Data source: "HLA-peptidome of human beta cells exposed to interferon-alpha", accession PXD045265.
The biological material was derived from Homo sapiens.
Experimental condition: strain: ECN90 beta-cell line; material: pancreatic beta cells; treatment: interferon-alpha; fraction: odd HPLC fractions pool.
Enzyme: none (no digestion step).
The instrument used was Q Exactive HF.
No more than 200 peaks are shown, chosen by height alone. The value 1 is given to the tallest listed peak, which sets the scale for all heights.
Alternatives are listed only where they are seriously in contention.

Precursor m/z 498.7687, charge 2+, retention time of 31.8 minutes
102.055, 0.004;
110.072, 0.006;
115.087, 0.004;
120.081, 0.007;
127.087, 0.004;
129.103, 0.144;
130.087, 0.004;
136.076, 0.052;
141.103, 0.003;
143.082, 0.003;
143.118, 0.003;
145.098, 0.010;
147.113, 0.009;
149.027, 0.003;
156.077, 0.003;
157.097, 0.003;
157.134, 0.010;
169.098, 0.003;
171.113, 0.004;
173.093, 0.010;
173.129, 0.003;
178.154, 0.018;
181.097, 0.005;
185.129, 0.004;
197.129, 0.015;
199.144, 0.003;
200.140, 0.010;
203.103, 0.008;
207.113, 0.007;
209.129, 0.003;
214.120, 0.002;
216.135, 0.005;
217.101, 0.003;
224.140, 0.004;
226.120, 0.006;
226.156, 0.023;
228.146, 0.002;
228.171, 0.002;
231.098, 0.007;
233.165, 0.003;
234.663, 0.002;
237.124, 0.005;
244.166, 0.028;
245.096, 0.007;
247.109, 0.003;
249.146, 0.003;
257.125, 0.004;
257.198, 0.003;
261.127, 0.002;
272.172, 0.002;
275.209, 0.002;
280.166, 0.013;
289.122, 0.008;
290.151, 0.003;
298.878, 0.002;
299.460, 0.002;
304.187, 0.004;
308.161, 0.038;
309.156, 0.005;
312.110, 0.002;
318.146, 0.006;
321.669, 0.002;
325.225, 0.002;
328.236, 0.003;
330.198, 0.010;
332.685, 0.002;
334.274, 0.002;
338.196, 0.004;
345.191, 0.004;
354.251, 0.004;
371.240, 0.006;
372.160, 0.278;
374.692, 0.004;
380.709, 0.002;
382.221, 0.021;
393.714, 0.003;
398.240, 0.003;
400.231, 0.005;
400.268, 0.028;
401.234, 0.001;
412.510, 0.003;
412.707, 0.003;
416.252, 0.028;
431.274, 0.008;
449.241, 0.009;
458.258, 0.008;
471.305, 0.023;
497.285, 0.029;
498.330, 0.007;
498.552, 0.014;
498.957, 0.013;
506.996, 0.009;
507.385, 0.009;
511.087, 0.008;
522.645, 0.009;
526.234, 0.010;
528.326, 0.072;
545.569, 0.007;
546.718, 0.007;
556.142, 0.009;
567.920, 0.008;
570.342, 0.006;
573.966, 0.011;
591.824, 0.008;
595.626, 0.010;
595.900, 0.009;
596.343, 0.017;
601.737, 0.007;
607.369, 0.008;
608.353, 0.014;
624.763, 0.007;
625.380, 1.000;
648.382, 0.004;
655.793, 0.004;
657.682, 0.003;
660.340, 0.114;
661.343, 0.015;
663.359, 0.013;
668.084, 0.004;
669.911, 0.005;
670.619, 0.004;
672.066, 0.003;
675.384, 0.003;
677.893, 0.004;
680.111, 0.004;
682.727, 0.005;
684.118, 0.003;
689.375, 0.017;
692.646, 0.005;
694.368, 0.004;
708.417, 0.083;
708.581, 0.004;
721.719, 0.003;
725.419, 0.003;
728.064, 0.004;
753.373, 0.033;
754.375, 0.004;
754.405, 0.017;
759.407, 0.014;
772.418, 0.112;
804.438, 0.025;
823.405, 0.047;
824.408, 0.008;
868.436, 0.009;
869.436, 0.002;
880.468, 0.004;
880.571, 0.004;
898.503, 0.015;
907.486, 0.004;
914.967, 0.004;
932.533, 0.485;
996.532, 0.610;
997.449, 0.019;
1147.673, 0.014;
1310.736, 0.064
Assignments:
147.11 y1 +K
244.17 y2 +P
400.27 y3 +R
471.31 y4 +A
528.33 y5 +G
625.38 y6 +P
772.42 y7 +M[+15.9949]
372.16 b3 +[-17.0265]-QIM[+15.9949]
526.23 b5 +PG
753.37 b7 +AR
129.10 y1-H2O
130.09 y1-NH3
226.16 y2-H2O
608.35 y6-NH3
708.42 y7-CH4SO
207.11 b2-H2O
308.16 b3-CH4SO
689.38 b7-CH4SO
197.13 a2
996.53 precursor
217.10 internal-M[+15.9949]P-CO
226.12 internal-PGA
228.15 internal-AR
245.10 internal-M[+15.9949]P
261.13 internal-IM[+15.9949]
382.22 internal-PGAR
754.38 b7 13C
Candidate: [-17.0265]-QIM[+15.9949]PGARPK - 99%
Elemental formula: C43H73N13O12S
Theoretical neutral mass: 995.5222 Da
Precursor mass error: +0.6 ppm
Bond coverage: 7 of 8
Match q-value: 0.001
Protein's organism: Homo sapiens
Observed mass: 995.523 Da